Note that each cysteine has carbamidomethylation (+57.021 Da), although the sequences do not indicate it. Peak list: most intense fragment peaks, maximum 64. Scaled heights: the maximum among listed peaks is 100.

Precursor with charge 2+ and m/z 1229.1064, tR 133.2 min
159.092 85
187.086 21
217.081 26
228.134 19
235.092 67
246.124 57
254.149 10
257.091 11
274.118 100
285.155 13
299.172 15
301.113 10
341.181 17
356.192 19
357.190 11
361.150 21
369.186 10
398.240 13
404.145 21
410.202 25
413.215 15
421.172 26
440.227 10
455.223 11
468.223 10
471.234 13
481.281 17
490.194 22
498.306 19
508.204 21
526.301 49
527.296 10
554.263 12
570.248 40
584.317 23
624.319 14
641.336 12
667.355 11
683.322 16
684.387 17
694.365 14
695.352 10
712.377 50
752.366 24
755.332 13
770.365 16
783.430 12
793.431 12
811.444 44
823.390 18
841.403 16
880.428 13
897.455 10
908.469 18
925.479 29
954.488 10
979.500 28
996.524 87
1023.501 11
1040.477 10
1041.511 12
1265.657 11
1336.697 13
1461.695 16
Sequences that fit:
1) AGVQGLWVNAPTAANDLSAISWSE [confident]
Formula: C109H165N29O36; Calculated monoisotopic mass: 2456.1972 Da; Error: +0.4 ppm; Intensity explained: 72%; Cleavages seen: 13 of 23; Protein: Peptide/opine/nickel uptake family ABC transporter, periplasmic substrate-binding protein (SPO0101, Q5LWP6); Order not shown by the fragments: A1-V3, P11-A13, N15-I20, S23-E24
Peak identities: 235.092 y2 | 421.172 y3 | 508.204 y4 | 1461.695 y14 | 228.134 b3 | 356.192 b4 | 413.215 b5 | 526.301 b6 | 712.377 b7 | 811.444 b8 | 925.479 b9 | 996.524 b10 | 1265.657 b13 | 1336.697 b14 | 217.081 y2-H2O | 490.194 y4-H2O | 694.365 b7-H2O | 695.352 b7-NH3 | 793.431 b8-H2O | 908.469 b9-NH3 | 979.500 b10-NH3 | 498.306 a6 | 684.387 a7 | 246.124 internal SW-CO | 274.118 internal SW | 285.155 internal GVQ | 299.172 internal QGL | 301.113 internal AND | 341.181 internal APTA | 357.190 internal GLW | 361.150 internal SWS | 398.240 internal VQGL | 455.223 internal PTAAN | 471.234 internal WVNA | 570.248 internal PTAAND | 159.092 imm(W)

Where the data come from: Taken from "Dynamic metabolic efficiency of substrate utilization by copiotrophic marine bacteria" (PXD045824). Species listed for the study: Alteromonas macleodii and Ruegeria pomeroyi DSS-3. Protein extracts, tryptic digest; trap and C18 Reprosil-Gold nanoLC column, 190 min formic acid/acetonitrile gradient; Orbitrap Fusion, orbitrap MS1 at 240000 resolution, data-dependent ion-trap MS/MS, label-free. Sample conditions: strain: DSS-3; material: cells; medium: acetate. The sample was digested using trypsin. What were the spectra measured on? Orbitrap Fusion.